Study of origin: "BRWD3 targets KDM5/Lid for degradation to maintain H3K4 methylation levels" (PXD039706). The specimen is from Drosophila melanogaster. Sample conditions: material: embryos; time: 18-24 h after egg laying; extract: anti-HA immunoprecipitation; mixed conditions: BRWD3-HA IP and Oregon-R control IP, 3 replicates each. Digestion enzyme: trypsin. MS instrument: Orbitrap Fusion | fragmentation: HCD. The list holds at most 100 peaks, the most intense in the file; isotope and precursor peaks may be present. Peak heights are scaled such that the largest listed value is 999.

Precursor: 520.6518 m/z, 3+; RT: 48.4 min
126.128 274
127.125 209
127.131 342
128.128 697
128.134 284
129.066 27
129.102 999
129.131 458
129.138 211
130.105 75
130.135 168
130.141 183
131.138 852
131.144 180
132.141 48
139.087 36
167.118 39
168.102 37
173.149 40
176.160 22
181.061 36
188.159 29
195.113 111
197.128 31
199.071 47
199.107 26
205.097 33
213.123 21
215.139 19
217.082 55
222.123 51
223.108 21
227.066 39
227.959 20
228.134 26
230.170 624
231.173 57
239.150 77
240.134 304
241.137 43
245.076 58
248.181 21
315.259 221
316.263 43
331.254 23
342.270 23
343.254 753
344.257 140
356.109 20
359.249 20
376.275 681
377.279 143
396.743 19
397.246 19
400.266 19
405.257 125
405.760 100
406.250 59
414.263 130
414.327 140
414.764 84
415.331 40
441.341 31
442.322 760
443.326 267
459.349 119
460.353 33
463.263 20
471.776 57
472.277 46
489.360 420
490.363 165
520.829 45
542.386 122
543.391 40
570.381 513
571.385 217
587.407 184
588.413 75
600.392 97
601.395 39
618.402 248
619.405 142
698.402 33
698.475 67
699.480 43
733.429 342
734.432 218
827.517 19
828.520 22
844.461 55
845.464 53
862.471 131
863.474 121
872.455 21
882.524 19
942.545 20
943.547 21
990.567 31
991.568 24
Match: LVQK[TMT6plex]EDELK[TMT6plex]
Match probability: 0.99
Modifications: a TMT 6/10/11-plex tag on K4 and a TMT 6/10/11-plex tag on K9 | Elemental formula: C64[13C]8H124N14[15N]2O21 | Theoretical neutral mass: 1558.9336 Da | Share of listed intensity explained: 56% | Backbone bonds with an ion: 5 of 8 | Precursor neutral mass: 1558.934 Da
Peak labels: 126.128 = reporter ion, 127.125 = reporter ion, 127.131 = reporter ion, 128.128 = reporter ion, 128.134 = reporter ion, 129.131 = reporter ion, 129.138 = reporter ion, 130.135 = reporter ion, 130.141 = reporter ion, 131.138 = reporter ion, 131.144 = reporter ion, 132.141 = reporter ion+i, 230.170 = whole tag, 231.173 = whole tag+i, 359.249 = y1-NH3, 376.275 = y1, 377.279 = y1+i, 405.257 = b5-H2O^2, 405.760 = b5-H2O^2+i, 414.263 = b5^2, 414.764 = b5^2+i, 463.263 = b6-NH3^2, 471.776 = b6^2, 472.277 = b6^2+i, 489.360 = y2, 490.363 = y2+i, 600.392 = y3-H2O, 601.395 = y3-H2O+i, 618.402 = y3, 619.405 = y3+i, 698.475 = b4, 699.480 = b4+i, 733.429 = y4, 734.432 = y4+i, 827.517 = b5, 844.461 = y5-H2O, 845.464 = y5-H2O+i, 862.471 = y5, 863.474 = y5+i, 942.545 = b6, 943.547 = b6+i